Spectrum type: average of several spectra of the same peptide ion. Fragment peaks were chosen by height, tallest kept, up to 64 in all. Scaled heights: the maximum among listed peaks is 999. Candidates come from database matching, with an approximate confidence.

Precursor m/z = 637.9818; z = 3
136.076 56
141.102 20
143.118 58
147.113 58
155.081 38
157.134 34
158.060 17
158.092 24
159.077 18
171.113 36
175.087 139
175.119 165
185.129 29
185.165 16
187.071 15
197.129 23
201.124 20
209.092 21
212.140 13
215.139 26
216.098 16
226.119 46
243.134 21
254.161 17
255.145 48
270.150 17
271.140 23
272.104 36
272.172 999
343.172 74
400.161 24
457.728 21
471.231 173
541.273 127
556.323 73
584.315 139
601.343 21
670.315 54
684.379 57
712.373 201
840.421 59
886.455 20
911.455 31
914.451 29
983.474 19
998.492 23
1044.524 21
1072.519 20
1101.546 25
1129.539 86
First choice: RADQIQW(ox)SAGIEPGDPR (confidence 0.99)
Modified residues: oxidation on W7
Elemental formula: C81H126N26O28
Matched intensity: 82%
Bonds covered: 12 of 16
Protein match: Isocitrate lyase (aceA, P0A9G6)
Location: 130-146
Order not shown by the fragments: R1-D3, P13-D15
Fragment ions:
- 272.172: y2
- 712.373: b6
- 471.231: b4
- 175.119: y1
- 584.315: b5
- 541.273: y5
- 1129.539: b10
- 343.172: b3
- 556.323: a5
- 840.421: y8
- 143.118: internal GI-28
- 684.379: a6
- 670.315: y6
- 255.145: y2-17
- 155.081: internal PG
- 171.113: internal GI
- 911.455: y9
- 914.451: b7
- 215.139: internal IE-28
- 1101.546: a10
- 158.092: y1-17
- 271.140: y5(2+)
- 998.492: y10
- 457.728: b7(2+)
- 243.134: internal IE
- 1044.524: a9
- 1072.519: b9
- 886.455: a7
- 983.474: b8-18
- 159.077: internal SA
- 254.161: y2-18
- 216.098: internal SAG
- 187.071: internal AD

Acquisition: The sample under study is from Escherichia coli. Fragmentation was carried out by HCD.